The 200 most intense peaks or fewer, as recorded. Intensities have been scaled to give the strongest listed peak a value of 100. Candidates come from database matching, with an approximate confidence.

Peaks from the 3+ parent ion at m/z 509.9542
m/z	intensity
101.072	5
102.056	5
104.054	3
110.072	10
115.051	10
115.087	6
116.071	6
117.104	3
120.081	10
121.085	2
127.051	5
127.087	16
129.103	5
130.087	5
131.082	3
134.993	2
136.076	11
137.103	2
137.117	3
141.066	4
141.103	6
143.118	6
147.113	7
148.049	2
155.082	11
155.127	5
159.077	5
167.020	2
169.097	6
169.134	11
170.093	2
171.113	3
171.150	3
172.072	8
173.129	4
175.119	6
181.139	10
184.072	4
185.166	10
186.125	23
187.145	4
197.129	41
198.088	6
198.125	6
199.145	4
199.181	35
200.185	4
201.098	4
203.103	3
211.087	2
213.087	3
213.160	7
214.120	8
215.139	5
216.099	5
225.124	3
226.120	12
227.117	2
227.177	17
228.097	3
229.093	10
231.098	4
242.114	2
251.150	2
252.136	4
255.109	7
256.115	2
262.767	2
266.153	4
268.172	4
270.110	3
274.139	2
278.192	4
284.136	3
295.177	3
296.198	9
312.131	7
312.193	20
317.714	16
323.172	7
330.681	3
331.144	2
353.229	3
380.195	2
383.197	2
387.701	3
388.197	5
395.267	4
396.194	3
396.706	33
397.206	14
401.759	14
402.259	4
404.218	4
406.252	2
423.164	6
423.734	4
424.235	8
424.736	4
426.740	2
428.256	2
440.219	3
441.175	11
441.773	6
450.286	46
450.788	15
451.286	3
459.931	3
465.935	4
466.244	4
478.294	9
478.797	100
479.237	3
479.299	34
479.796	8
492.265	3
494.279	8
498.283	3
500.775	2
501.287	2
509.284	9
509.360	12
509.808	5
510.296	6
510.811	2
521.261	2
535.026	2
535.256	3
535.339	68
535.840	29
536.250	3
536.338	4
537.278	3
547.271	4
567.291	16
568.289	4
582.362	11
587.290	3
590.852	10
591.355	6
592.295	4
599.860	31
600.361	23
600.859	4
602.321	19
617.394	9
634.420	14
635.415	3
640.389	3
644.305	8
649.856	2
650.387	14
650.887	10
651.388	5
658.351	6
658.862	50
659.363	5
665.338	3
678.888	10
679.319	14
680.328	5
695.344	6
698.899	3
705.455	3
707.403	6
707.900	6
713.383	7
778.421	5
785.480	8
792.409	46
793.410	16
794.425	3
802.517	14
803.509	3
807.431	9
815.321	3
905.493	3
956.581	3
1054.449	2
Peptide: GGGGTELGPPAPPR(+6)PR(+6)
P(correct): 99%
Mods: a heavy SILAC label on R14 and a heavy SILAC label on R16
Bond coverage: 12 of 15
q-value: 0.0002
From protein: 7SK snRNA methylphosphate capping enzyme (MEPCE, Q7L2J0)
Species: Homo sapiens
Residues the ladder does not order: P12-R14
Annotated peaks:
  478.797 y9++
  535.339 y10++
  450.286 y8++
  479.299 y9++ 13C
  599.860 y11++
  535.840 y10++ 13C
  600.361 y11++ 13C
  317.714 y5++
  450.788 y8++ 13C
  650.387 y12++
  634.420 y5
  397.206 int(ELGP)
  401.759 y7++
  802.517 y7
  441.175 b6-H2O
  650.887 y12++ 13C
  229.093 b4
  115.051 b2
  678.888 y13++
  181.139 y1
  590.852 y11-H2O++
  617.394 y5-NH3
  785.480 y7-NH3
  172.072 b3
  479.796 y9++ 13C2
  323.172 int(GPPA)
  312.131 b5-H2O
  591.355 y11-H2O++ 13C
  707.403 y14++
  198.088 int(GGT-H2O)
  441.773 y8-NH3++
  707.900 y14++ 13C
  651.388 y12++ 13C2
  216.099 int(GGT)
  102.056 imm(E)
  252.136 int(GPP)
  402.259 y7++ 13C
  201.098 a4
  266.153 int(PPA)
  278.192 y2
  536.338 y10++ 13C2
  600.859 y11++ 13C2
  705.455 y6
  451.286 y8++ 13C2
  353.229 y6++
  956.581 y9
  698.899 y14-NH3++

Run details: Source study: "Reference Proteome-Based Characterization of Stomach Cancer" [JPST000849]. The sample was sourced from Homo sapiens. The sample: strain: SNU-16; material: cells; health: stomach cancer; fraction: fraction 6. Digested with trypsin. Instrument: Q Exactive (fragmentation by HCD).